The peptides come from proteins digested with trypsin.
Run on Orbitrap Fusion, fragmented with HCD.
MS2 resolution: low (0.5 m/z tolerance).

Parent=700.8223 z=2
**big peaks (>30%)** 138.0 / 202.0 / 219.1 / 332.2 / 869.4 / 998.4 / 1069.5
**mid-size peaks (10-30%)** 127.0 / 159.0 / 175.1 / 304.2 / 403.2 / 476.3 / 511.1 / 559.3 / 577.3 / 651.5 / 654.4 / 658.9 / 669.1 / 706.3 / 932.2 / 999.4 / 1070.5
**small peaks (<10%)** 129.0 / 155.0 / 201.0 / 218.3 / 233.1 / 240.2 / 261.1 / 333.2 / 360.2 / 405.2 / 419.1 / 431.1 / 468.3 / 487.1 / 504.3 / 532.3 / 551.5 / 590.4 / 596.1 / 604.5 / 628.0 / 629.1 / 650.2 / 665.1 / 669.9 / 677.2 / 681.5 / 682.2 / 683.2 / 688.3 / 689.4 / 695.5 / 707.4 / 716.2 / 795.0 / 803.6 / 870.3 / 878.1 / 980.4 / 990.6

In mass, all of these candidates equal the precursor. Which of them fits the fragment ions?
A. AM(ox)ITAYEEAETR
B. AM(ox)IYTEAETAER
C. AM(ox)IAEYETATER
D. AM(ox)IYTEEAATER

Answer: C
Counting the matched b and y ions gives 8 for A, 9 for B, 15 for C and 10 for D.

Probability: 99%
Annotated peaks: y1 (175.1), y3 (405.2), y4 (476.3), y5 (577.3), y6 (706.3), y7 (869.4), y8 (998.4), y9 (1069.5), b2 (219.1), b3 (332.2), b4 (403.2), b5 (532.3), y5-H2O (559.3), y6-H2O (688.3), y8-H2O (980.4), b2-H2O (201.0), b6-H2O (677.2), a5 (504.3), y2 or a3 (304.2), y6 isotope (707.4), y7 isotope (870.3), y8 isotope (999.4), y9 isotope (1070.5)